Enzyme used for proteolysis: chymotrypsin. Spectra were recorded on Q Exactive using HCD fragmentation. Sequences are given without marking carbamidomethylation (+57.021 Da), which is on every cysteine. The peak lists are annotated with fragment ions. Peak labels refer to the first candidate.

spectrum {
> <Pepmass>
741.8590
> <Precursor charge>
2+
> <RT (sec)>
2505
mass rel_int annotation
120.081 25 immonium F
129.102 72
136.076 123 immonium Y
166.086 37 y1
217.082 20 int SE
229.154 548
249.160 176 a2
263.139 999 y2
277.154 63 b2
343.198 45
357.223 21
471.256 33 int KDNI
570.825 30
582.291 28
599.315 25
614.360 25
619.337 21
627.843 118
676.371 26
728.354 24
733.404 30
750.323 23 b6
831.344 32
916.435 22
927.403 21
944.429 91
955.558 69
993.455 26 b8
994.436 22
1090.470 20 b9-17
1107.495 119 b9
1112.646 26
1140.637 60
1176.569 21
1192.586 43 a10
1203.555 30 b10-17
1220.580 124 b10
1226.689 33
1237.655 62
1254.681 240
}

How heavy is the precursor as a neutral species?
By the relation M = (m/z − 1.00728) × 2, M is 1481.703 Da.

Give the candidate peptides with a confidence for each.
LYSEEQKDNIPF
Probability correct: 99%

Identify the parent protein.
Nitric oxide-associated protein 1 (NOA1, Q8NC60), residues 444 to 455.

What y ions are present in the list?
y1 and y2.

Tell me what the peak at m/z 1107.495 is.
At m/z 1107.495 the ion is b9, which denotes the first 9 residues (LYSEEQKDN), charge 1+.

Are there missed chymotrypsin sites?
missed=2; after L1 and Y2.